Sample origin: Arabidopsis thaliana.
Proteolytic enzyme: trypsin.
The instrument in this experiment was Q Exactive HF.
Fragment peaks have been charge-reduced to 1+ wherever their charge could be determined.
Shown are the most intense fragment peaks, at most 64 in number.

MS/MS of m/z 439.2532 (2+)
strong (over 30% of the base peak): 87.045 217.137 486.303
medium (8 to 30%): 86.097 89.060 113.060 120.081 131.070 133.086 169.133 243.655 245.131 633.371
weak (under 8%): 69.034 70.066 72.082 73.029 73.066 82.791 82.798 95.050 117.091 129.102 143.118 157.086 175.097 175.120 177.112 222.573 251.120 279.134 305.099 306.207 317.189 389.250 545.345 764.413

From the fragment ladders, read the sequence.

The neutral mass calculated from the precursor m/z 439.2532 and charge 2+ is 876.492 Da.

y ladder, starting at 19.018 for water plus a proton, read from the C-terminus:
y1 175.120: +156.102 = R
y3 389.250: +214.130 = maybe L/I + T; order not shown
y4 486.303: +97.053 = P
y5 633.371: +147.068 = F
y6 764.413: +131.042 = M
Taking the last y ion from MH+ leaves 113.09 = L/I

So far the sequence reads LMFP[214.130]R, with masses in place of the unread parts. L is written for L/I.

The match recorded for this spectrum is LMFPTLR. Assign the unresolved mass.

TL weighs 214.132, for the gap of 214.130.
Whole peptide: calculated 876.489 Da, measured 876.492.

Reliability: 99%
Ions assigned: 175.120 y1 +R; 389.250 y3 +TL; 486.303 y4 +P; 243.655 y4^2+; 633.371 y5 +F; 317.189 y5^2+; 764.413 y6 +M; 245.131 b2 +LM; 217.137 a2; 70.066 P immonium; 86.097 L/I immonium; 120.081 F immonium